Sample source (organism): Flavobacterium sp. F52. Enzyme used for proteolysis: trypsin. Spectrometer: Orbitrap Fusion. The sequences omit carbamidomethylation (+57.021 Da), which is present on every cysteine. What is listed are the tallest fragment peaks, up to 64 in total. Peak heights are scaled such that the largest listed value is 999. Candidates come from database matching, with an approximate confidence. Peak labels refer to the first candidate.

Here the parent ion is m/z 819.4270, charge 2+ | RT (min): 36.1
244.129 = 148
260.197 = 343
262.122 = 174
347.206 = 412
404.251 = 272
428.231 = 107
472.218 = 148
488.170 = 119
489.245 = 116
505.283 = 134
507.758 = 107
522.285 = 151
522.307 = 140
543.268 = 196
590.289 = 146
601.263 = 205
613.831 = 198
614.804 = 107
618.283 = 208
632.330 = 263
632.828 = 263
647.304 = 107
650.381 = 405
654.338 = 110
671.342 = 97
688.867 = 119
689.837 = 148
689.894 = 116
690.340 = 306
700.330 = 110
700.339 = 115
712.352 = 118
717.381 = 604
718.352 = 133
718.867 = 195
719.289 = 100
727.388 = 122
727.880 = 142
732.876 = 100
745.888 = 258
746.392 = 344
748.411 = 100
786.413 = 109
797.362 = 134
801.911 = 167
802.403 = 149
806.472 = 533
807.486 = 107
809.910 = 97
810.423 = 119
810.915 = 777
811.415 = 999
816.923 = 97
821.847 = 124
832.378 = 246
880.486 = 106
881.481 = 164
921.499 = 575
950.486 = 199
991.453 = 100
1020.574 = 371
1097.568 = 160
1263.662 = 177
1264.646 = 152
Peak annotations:
mz,ion
260.197,y2+
262.122,b3+
472.218,b5-NH3+
489.245,b5+
522.285,y4+
590.289,a6+
601.263,b6-NH3+
618.283,b6+
632.330,b12++
632.828,b12++ iso1
650.381,y5+
688.867,y12++
689.837,b13++
700.330,b7-NH3+
717.381,y13++
745.888,y14++
746.392,b14++
806.472,y7+
810.423,prec-H2O++
810.915,prec-NH3++
811.415,prec-NH3++ iso1
832.378,b8+
921.499,y8+
1020.574,y9+
1263.662,y11+
Possible sequences:
* FGGINEVDGVKFDLK | 0.99
PTMs: none
Calculated monoisotopic mass: 1636.8461 Da
Matched intensity: 58%